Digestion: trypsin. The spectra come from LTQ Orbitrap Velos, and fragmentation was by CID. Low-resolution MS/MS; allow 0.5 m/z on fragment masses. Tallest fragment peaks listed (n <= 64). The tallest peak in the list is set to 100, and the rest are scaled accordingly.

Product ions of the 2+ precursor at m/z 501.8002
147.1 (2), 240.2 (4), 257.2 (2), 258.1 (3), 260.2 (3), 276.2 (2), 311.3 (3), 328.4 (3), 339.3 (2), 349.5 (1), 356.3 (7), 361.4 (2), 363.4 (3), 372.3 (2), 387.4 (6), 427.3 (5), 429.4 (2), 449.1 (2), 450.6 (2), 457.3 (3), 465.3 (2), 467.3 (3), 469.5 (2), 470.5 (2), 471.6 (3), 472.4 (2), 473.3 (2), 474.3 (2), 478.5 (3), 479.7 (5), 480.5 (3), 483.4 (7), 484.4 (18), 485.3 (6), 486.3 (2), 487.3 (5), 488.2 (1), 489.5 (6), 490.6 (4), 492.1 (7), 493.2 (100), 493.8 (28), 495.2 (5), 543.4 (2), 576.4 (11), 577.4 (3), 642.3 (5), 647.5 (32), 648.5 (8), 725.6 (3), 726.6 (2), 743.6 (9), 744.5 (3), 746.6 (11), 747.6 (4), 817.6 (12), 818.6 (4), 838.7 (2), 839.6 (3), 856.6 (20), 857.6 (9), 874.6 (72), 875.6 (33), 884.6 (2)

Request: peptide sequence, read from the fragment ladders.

The precursor's neutral mass is 1001.586 Da, given m/z 501.8002 and charge 2+.

y ladder, read from the C-terminal end, beginning with water plus a proton (19.018):
y2 260.2: +241.2 = possibly K/Q + L/I (order not shown)
y3 361.4: +101.2 = T
y4 489.5: +128.1 = K/Q
y5 576.4: +86.9 = S
y6 647.5: +71.1 = A
y7 746.6: +99.1 = V
y8 817.6: +71.0 = A
y9 874.6: +57.0 = G
Beyond the last y ion, up to the whole peptide (MH+): 128.0 = K/Q

b ions in order from the N-terminus, measured from a proton (1.007):
b(n) 257.2: +256.2 = a mass that would fit K/Q + K/Q
b(n) 356.3: +99.1 = V
b(n) 427.3: +71.0 = A
b(n) 743.6: +316.3 = a gap of unknown composition
b(n) 856.6: +113.0 = L/I
Remainder from the last b ion to MH+ minus water: 128.0 = K/Q

For the matched peptide, KGAVASQTLK, the calculated mass is 1001.587 Da. Caveat: nothing in these steps tells L from I or K from Q.

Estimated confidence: 0.99
Fragment annotation:
ion	m/z
p-H2O++	493.2
y9	874.6
y9 isotope	875.6
y6	647.5
b9	856.6
y8	817.6
y7	746.6
y5	576.4
b9 isotope	857.6
b8	743.6
y6 isotope	648.5
b4	356.3
y4	489.5
b5	427.3
y7 isotope	747.6
y8 isotope	818.6
b3-NH3	240.2
y2	260.2
b8 isotope	744.5
b8-H2O	725.6
y5 isotope	577.4
b9-NH3	839.6
a4	328.4
b3	257.2
b4-NH3	339.3
y3	361.4